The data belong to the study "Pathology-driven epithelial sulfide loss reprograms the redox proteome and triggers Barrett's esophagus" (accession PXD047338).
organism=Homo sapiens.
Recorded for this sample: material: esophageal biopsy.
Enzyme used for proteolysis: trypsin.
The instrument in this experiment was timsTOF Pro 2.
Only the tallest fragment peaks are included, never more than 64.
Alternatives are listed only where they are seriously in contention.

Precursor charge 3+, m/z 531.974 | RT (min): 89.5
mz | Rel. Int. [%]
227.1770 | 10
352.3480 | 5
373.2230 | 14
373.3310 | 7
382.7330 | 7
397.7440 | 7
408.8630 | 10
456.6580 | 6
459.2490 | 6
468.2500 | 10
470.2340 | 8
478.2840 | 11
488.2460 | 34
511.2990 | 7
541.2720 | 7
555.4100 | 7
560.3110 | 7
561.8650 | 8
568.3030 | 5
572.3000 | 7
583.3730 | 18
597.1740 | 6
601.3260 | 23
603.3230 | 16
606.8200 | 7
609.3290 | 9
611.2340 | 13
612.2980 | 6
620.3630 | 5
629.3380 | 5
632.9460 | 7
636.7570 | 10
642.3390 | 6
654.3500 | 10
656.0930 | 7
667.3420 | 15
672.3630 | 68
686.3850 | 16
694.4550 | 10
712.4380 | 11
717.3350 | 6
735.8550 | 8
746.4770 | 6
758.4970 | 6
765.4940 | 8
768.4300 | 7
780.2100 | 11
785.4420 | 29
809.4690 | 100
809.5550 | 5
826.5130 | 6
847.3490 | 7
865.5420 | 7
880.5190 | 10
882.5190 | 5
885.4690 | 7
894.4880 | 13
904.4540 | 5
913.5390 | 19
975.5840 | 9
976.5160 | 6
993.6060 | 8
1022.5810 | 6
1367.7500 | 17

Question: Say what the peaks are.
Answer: 809.4690 b7 | 672.3630 y6 | 488.2460 y4 | 785.4420 y7 | 601.3260 y5 | 583.3730 b5 | 1367.7500 y12 | 373.2230 y3 | 654.3500 y6-H2O | 227.1770 b2 | 975.5840 b9-H2O | 993.6060 b9 | 470.2340 y4-H2O | 768.4300 y7-NH3

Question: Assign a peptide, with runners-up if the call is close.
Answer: LLKDLPELALDTPR
Estimated confidence: almost certain, 99%